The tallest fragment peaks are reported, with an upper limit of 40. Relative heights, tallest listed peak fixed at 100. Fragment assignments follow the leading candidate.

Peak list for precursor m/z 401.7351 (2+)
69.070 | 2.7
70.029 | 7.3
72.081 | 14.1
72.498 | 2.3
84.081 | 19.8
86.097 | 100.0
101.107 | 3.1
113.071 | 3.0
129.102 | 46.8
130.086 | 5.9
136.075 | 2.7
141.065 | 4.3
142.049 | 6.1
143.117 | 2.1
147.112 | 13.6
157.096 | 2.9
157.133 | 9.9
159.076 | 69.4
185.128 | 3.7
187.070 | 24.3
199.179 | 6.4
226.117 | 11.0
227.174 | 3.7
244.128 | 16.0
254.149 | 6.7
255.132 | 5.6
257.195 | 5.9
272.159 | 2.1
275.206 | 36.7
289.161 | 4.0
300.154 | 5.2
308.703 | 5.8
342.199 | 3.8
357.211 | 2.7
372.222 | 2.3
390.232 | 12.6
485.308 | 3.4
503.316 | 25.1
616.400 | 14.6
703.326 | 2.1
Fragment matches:
imm. K-17: 84.081
imm. L/I: 86.097
imm. K: 101.107
y1-18: 129.102
y1-17: 130.086
y1: 147.112
internal AI-28: 157.133
a2: 159.076
internal AI: 185.128
b2: 187.070
internal IL-28: 199.179
internal IL: 227.174
internal DK: 244.128
y2-18: 257.195
a3: 272.159
y2: 275.206
b3: 300.154
y5(2+): 308.703
internal ILD: 342.199
internal LDK: 357.211
y3-18: 372.222
y3: 390.232
y4-18: 485.308
y4: 503.316
y5: 616.400
Peptide: N[Deamidated]AILDKK, probability 98%
Modifications: deamidation on N1
Chemical formula: C35H63N9O12
Calculated mass: 801.4596 Da
Precursor mass error: -4.9 ppm
Share of listed intensity explained: 85%
Protein match: Chaperonin GroEL (groEL, A0A0K2G9S5)

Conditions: Biological source: Nitrospira moscoviensis. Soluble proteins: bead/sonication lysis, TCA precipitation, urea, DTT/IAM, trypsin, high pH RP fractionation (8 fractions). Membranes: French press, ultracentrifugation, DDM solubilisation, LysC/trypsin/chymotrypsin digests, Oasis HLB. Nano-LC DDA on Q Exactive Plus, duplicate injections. Recorded for this sample: run type: fraction series; strain: M-1; genome: NZ_CP011801.1; material: cells; medium: NOB mineral salts medium with nitrite; setting: membrane bioreactor, steady state; extract: soluble protein fraction, high pH reversed-phase fractionated; fraction: high pH fraction 1. Peptides were generated by digestion with trypsin.